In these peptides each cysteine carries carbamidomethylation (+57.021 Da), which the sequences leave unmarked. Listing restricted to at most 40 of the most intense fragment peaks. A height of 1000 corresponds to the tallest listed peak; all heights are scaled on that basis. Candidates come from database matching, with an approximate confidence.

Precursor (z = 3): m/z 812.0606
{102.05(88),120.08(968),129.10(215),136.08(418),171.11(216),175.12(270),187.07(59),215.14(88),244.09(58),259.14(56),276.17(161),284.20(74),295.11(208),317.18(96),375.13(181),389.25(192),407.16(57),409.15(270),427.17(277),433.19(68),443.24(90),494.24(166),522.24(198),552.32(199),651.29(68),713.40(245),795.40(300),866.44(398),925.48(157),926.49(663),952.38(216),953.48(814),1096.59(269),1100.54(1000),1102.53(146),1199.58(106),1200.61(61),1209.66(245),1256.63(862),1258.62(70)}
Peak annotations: 175.12 y1 +R, 276.17 y2 +T, 389.25 y3 +L, 552.32 y4 +Y, 795.40 y6 +NE, 866.44 y7 +A, 953.48 y8 +S, 1100.54 y9 +F, 1256.63 y11 +GV, 295.11 b2 +FM[+15.9949], 409.15 b3 +N, 522.24 b4 +I, 651.29 b5 +E, 952.38 b8 +GED, 259.14 y2-NH3, 494.24 a4, 171.11 IG internal, 187.07 EG internal, 215.14 LT internal, 244.09 NE internal, 284.20 LIG internal, 407.16 NEY internal, 102.05 Imm-E, 120.08 Imm-F, 136.08 Imm-Y
Match: FM[+15.9949]NIEGEDLIGVFSANEYLTR, 99%
Modifications: oxidation on M2
Molecular formula: C108H164N26O36S
Error: +3.2 ppm
Cleavages seen: 14 of 20
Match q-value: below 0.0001
Protein match: NADPH-dependent glutamate synthase (sudA, A0A0B7GTF1)

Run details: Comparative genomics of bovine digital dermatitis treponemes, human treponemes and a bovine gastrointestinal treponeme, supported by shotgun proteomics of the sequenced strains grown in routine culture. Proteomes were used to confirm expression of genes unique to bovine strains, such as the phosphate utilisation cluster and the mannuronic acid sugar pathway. Protein cleavage by trypsin. The measurements were made on Q Exactive.